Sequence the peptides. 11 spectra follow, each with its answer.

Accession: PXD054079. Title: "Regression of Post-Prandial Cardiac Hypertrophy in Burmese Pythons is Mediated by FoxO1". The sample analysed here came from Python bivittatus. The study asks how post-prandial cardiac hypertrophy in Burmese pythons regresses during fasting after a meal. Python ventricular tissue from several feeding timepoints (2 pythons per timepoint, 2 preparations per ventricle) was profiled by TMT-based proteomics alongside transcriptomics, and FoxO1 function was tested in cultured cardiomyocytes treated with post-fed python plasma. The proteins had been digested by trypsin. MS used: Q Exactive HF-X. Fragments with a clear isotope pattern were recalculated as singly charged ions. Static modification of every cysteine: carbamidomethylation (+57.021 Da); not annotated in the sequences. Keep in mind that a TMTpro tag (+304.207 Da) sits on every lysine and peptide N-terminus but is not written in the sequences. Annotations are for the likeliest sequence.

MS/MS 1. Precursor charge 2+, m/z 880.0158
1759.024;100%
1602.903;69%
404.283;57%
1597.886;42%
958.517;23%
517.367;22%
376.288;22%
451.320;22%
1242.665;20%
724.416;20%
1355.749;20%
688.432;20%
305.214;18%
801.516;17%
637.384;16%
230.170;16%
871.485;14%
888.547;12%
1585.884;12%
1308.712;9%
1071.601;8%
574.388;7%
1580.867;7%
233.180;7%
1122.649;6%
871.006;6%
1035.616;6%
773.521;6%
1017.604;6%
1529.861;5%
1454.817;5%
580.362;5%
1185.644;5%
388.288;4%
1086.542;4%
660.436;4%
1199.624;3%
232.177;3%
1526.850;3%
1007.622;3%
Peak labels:
305.214: cleaved tag
376.288: a1
404.283: b1
451.320: y1
517.367: b2
574.388: b3
580.362: y2
637.384: y3
660.436: a4
688.432: b4
724.416: y4
773.521: a5
801.516: b5
871.006: prec-H2O++
871.485: y5
888.547: b6
958.517: y6
1007.622: a7
1017.604: b7-H2O
1035.616: b7
1071.601: y7
1122.649: b8
1185.644: y8
1242.665: y9
1308.712: b10
1355.749: y10
1759.024: prec
Ranking:
1. VIGNLSFSGEK, probability 99%
PTMs: only the fixed ones | Explained intensity: 72% | Bonds covered: 10 of 10 | Measured neutral mass: 1758.017 Da | Stretches of unproven order: none

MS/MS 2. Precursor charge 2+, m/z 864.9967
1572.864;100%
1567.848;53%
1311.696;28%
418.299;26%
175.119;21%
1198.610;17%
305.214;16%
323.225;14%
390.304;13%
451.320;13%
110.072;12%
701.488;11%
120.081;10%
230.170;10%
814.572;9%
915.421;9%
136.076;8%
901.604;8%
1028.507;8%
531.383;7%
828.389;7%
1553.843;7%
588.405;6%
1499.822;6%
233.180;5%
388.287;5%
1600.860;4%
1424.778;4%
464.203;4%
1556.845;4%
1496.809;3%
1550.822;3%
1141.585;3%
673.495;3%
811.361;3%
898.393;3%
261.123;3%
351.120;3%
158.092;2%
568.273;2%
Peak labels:
136.076: immonium Y
158.092: y1-NH3
175.119: y1
261.123: PY internal
305.214: cleaved tag
390.304: a1
418.299: b1
531.383: b2
568.273: y4
588.405: b3
673.495: a4
701.488: b4
811.361: y6-NH3
814.572: b5
828.389: y6
898.393: y7-NH3
901.604: b6
915.421: y7
1028.507: y8
1141.585: y9
1198.610: y10
1311.696: y11
Ranking:
1. ILGLISPYYTER, probability 99%
PTMs: only the fixed ones | Explained intensity: 45% | Bonds covered: 8 of 11 | Measured neutral mass: 1727.979 Da | Stretches of unproven order: P7-Y8, Y9-E11

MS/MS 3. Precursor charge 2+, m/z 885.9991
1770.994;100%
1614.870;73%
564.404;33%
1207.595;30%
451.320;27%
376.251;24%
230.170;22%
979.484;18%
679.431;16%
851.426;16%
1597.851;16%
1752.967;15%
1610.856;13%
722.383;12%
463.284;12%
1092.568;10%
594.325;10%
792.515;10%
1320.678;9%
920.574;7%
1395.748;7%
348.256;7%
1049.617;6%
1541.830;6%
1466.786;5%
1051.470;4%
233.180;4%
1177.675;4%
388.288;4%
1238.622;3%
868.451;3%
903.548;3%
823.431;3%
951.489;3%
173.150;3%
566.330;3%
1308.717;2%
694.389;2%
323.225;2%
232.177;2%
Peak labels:
348.256: a1
376.251: b1
451.320: y1
463.284: b2
564.404: y2
566.330: a3
594.325: b3
679.431: y3
694.389: a4
722.383: b4
792.515: y4
823.431: a5
851.426: b5
903.548: y5-NH3
920.574: y5
951.489: a6
979.484: b6
1049.617: y6
1092.568: b7
1177.675: y7
1207.595: b8
1308.717: y8
1320.678: b9
1395.748: y9
1770.994: prec
Ranking:
1. ASMQEQLDLK, probability 99%
PTMs: only the fixed ones | Explained intensity: 68% | Bonds covered: 9 of 9 | Measured neutral mass: 1769.984 Da | Stretches of unproven order: none

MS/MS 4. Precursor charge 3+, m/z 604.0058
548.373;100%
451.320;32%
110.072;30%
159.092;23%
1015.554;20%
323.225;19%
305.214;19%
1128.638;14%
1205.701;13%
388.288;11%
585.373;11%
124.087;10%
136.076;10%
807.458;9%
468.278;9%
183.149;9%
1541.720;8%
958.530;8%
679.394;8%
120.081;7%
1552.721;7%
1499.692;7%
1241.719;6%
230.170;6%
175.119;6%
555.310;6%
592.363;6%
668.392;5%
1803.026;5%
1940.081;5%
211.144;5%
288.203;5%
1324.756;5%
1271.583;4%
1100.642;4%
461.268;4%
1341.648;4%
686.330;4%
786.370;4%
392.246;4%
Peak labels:
136.076: immonium Y
175.119: y1
305.214: cleaved tag
392.246: b1
555.310: b2
585.373: y5
668.392: b3
Ranking:
1. SYLNGASDIPLISR, probability 90%
PTMs: only the fixed ones | Explained intensity: 13% | Bonds covered: 5 of 13 | Measured neutral mass: 1808.996 Da | Stretches of unproven order: N4-I9, P10-S13

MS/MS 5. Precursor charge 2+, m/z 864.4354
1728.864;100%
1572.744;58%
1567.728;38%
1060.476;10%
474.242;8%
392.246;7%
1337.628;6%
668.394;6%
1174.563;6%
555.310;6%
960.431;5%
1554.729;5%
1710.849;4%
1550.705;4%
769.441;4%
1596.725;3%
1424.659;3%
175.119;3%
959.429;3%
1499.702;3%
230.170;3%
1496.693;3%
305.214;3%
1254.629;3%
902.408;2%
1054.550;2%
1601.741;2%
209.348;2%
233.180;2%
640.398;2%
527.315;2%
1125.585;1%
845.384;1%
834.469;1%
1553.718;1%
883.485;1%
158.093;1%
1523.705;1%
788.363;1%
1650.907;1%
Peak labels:
158.093: y1-NH3
175.119: y1
305.214: cleaved tag
392.246: b1
474.242: y6
527.315: a2
555.310: b2
640.398: a3
668.394: b3
769.441: b4
788.363: y10
845.384: y11
883.485: b6
902.408: y12
959.429: y13
1054.550: b9
1060.476: y14
1125.585: b10
1254.629: b11
Ranking:
1. SYLTGGGGGAEGGGGAR, probability 99%
PTMs: only the fixed ones | Explained intensity: 21% | Bonds covered: 11 of 16 | Measured neutral mass: 1726.856 Da | Stretches of unproven order: G12-A16

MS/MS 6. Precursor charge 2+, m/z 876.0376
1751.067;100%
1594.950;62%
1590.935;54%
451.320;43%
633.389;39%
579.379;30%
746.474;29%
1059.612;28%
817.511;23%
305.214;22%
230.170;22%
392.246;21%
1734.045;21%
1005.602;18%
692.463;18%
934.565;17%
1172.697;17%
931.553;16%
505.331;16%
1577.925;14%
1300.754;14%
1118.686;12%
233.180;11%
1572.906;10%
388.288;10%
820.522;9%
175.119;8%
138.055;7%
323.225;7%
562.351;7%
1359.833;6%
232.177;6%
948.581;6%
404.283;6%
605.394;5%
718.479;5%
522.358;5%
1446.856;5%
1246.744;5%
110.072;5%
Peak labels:
305.214: cleaved tag
392.246: b1
451.320: y1
505.331: b2
562.351: y2-NH3
579.379: y2
605.394: a3
633.389: b3
692.463: y3
718.479: a4
746.474: b4
817.511: b5
820.522: y4
931.553: b6
934.565: y5
1005.602: y6
1059.612: b7
1118.686: y7
1172.697: b8
1246.744: y8
1300.754: b9
1359.833: y9
1751.067: prec
Ranking:
1. SLQLANQIQK, probability 99%
PTMs: only the fixed ones | Explained intensity: 66% | Bonds covered: 9 of 9 | Measured neutral mass: 1750.061 Da | Stretches of unproven order: none

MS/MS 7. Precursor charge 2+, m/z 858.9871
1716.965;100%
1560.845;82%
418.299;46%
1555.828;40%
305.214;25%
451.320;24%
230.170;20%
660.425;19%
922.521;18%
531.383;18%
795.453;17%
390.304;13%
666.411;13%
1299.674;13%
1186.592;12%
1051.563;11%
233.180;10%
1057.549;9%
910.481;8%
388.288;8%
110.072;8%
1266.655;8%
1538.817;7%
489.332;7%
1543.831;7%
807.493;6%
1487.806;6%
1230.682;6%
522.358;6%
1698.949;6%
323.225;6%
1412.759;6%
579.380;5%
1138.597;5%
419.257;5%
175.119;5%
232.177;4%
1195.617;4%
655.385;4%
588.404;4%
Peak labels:
305.214: cleaved tag
390.304: a1
418.299: b1
451.320: y1
531.383: b2
579.380: y2
660.425: b3
666.411: y3
795.453: y4
807.493: b4
910.481: y5
922.521: b5
1051.563: b6
1057.549: y6
1138.597: b7
1186.592: y7
1266.655: b8
1299.674: y8
1716.965: prec
Ranking:
1. LIEFDESQK, probability 99%
PTMs: only the fixed ones | Explained intensity: 60% | Bonds covered: 8 of 8 | Measured neutral mass: 1715.960 Da | Stretches of unproven order: none

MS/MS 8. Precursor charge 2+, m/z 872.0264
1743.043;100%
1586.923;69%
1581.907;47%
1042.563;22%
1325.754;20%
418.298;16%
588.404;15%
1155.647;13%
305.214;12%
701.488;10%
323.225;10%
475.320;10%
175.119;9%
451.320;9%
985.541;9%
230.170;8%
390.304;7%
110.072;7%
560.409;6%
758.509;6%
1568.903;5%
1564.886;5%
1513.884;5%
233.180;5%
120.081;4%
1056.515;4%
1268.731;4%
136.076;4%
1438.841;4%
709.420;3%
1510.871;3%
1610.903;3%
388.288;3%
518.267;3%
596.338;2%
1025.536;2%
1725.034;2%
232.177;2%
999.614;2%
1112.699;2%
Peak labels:
175.119: y1
305.214: cleaved tag
390.304: a1
418.298: b1
475.320: b2
518.267: y5
560.409: a3
588.404: b3
701.488: b4
758.509: b5
985.541: y10
999.614: b8
1025.536: y11-NH3
1042.563: y11
1112.699: b9
1155.647: y12
1268.731: y13
1325.754: y14
1743.043: prec
Ranking:
1. LGLLGPSGLLGASQR, probability 99%
PTMs: only the fixed ones | Explained intensity: 57% | Bonds covered: 9 of 14 | Measured neutral mass: 1742.038 Da | Stretches of unproven order: P6-G8, G11-Q14

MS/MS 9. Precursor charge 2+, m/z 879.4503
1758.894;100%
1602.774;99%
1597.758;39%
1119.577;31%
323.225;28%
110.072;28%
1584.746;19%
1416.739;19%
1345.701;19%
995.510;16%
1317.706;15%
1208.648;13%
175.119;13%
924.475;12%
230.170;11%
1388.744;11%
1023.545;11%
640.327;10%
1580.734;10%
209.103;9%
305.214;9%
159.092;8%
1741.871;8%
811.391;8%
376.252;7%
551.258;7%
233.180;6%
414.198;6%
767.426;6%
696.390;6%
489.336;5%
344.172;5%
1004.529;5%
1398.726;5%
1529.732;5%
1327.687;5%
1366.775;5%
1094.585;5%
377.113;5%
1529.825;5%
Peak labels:
159.092: immonium W
175.119: y1
305.214: cleaved tag
344.172: y2-NH3
640.327: b3
811.391: b5
924.475: b6
1004.529: y8
1023.545: b7
Ranking:
1. GYDNGIVWSTWR, probability 90%
PTMs: only the fixed ones | Explained intensity: 13% | Bonds covered: 6 of 11 | Measured neutral mass: 1756.886 Da | Stretches of unproven order: G1-D3, W8-W11

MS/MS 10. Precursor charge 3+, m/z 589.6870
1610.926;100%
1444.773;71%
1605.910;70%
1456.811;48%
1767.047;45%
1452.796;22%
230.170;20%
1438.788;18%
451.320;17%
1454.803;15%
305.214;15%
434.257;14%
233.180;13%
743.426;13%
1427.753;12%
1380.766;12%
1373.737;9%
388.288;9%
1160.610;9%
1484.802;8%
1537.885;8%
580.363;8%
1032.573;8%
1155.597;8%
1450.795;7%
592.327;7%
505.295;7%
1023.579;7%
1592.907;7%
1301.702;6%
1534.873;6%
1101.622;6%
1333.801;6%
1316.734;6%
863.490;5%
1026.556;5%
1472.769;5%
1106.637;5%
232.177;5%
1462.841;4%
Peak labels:
305.214: cleaved tag
434.257: b1
451.320: y1
505.295: b2
580.363: y2
592.327: b3
743.426: y3
1316.734: b6
1333.801: y6
1767.047: prec
Ranking:
1. EASKYEK, probability 90%
PTMs: only the fixed ones | Explained intensity: 21% | Bonds covered: 6 of 6 | Measured neutral mass: 1766.039 Da | Stretches of unproven order: none

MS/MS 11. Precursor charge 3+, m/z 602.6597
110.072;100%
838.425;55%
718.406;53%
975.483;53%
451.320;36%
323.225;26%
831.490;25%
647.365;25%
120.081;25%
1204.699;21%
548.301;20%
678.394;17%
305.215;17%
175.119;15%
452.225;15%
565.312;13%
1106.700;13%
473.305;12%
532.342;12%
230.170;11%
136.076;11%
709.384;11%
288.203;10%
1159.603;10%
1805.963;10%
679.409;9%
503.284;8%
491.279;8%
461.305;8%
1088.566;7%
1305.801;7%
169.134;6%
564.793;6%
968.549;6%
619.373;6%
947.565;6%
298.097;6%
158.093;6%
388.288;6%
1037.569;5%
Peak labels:
110.072: immonium H
136.076: immonium Y
158.093: y1-NH3
175.119: y1
298.097: HC internal
305.215: cleaved tag
452.225: y4
491.279: b2
548.301: b3
564.793: b8++
565.312: y5
619.373: a4
647.365: b4
678.394: y6
718.406: b5
831.490: b6
838.425: y7
968.549: b7
975.483: y8
1088.566: y9
1159.603: y10
1805.963: prec
Ranking:
1. GEGVAIHCLLGYGR, probability 99%
PTMs: only the fixed ones | Explained intensity: 68% | Bonds covered: 10 of 13 | Measured neutral mass: 1804.957 Da | Stretches of unproven order: G1-E2, G11-G13